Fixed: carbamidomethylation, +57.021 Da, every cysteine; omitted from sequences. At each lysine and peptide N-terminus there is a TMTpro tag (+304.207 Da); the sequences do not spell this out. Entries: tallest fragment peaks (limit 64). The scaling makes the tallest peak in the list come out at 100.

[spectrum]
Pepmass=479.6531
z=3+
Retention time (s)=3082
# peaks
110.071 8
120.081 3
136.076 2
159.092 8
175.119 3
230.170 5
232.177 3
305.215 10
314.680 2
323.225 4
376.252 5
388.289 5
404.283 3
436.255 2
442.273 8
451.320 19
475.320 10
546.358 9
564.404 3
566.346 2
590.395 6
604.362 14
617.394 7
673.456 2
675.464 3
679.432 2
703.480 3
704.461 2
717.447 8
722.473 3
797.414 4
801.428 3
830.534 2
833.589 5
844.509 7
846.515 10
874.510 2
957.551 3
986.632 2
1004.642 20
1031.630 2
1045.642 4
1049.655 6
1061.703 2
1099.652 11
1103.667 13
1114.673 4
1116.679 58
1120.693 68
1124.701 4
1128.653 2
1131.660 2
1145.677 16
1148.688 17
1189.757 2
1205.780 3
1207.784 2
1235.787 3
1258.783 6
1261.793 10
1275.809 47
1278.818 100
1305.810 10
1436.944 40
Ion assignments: 451.32 -> y1, 833.59 -> y4, 1061.70 -> y6, 376.25 -> b1, 475.32 -> b2, 604.36 -> b3, 717.45 -> b4, 830.53 -> b5, 986.63 -> b6, 590.40 -> y2-NH3, 703.48 -> y3-NH3, 1436.94 -> precursor, 305.22 -> cleaved tag
Matches:
1) AVELLRK - 0.75
2) AVEIIRK - 0.15

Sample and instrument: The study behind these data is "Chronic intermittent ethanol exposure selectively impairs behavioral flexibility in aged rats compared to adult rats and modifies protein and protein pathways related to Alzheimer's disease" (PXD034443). The sample was sourced from Rattus norvegicus. Sample details: material: hippocampus; time: aged (70 weeks old at start); tmt mix: ethanol gavage and water gavage rats; fraction: 5. Peptides were generated by digestion with trypsin. Instrument: Q Exactive HF.